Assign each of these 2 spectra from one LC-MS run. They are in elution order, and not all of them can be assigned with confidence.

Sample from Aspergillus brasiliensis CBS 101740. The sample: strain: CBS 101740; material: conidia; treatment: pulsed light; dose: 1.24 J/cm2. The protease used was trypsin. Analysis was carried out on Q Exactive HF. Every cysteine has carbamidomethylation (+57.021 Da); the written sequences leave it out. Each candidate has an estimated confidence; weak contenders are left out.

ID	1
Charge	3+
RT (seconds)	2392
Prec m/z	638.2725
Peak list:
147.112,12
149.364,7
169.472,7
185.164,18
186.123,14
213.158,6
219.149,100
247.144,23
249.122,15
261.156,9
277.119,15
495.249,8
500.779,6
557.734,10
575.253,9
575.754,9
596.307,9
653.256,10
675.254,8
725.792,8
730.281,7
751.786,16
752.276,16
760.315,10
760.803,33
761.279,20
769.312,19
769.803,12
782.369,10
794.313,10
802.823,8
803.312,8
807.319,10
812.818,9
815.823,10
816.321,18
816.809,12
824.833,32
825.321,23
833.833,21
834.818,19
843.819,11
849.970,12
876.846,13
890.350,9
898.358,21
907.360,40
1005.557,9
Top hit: VFESEGDSKNWTSFNK and a calcium ion in place of two protons (+37.947 Da), position not fixed by the fragments (90%)
Peak labels: 147.112 -> y1 | 219.149 -> a2 | 247.144 -> b2 | 249.122 -> internal FE-CO | 261.156 -> y2 | 277.119 -> internal FE | 495.249 -> y4 | 596.307 -> y5 | 725.792 -> y12^2 | 760.315 -> y13-H2O^2 | 760.803 -> y13-NH3^2 | 769.312 -> y13^2 | 782.369 -> y6 | 824.833 -> y14-H2O^2 | 825.321 -> y14-NH3^2 | 833.833 -> y14^2 | 898.358 -> y15-H2O^2 | 907.360 -> y15^2

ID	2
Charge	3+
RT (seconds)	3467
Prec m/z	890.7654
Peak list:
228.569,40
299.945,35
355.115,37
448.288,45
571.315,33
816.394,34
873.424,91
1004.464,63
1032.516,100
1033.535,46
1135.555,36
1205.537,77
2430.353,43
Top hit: LKPEEYQGGTFTISNMGMNPAVER with an M+1 precursor (60%)
Peak labels: 571.315 -> y5 | 816.394 -> y7 | 873.424 -> y8 | 1004.464 -> y9 | 1205.537 -> y11